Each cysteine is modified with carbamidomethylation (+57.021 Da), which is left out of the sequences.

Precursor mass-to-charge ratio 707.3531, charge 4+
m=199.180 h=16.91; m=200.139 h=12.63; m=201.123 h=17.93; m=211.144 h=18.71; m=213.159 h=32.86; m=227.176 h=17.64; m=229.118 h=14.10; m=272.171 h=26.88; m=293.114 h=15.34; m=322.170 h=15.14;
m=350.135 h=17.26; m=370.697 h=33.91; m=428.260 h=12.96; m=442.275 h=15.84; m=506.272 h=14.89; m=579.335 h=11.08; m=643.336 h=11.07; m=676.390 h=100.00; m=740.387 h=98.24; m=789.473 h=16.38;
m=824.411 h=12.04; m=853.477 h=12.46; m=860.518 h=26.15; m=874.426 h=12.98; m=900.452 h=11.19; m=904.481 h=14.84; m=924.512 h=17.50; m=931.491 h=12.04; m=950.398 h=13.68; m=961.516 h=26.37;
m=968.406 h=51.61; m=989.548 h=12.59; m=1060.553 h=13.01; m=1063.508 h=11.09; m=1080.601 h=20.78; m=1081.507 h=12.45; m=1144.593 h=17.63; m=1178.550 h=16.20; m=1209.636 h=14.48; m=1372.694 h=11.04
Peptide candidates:
- VLDSGDGVSHNVPIYEGYALPHAIM[Oxidation]R | probable
Modifications: oxidation on M25; Formula: C125H192N34O39S; Precursor error: +0.9 ppm; Explained intensity: 55%; Cleavages seen: 8 of 25; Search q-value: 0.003; Species: Danio rerio; Specificity: one end was not made by the enzyme
Peak assignments: [(213.159, "b2"), (322.170, "y5(2+)"), (350.135, "internal YEG"), (370.697, "y6(2+)"), (442.275, "y4-CH4SO"), (506.272, "y4"), (579.335, "y5-CH4SO"), (643.336, "y5"), (676.390, "y6-CH4SO"), (740.387, "y6"), (789.473, "y7-CH4SO"), (853.477, "y7"), (924.512, "y8"), (1080.601, "y10-CH4SO"), (1081.507, "b11"), (1144.593, "y10"), (1209.636, "y11-CH4SO"), (1372.694, "b14-H2O")]

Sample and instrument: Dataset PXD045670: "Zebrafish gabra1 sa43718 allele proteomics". Material from Danio rerio was analysed. TCA precipitation, PreOmics iST tryptic digestion, C18 nanoLC (180 min gradient), Q Exactive Plus DDA top10 positive mode, label-free spectral counts. Conditions of this sample: material: whole brain homogenate. Digestion: trypsin.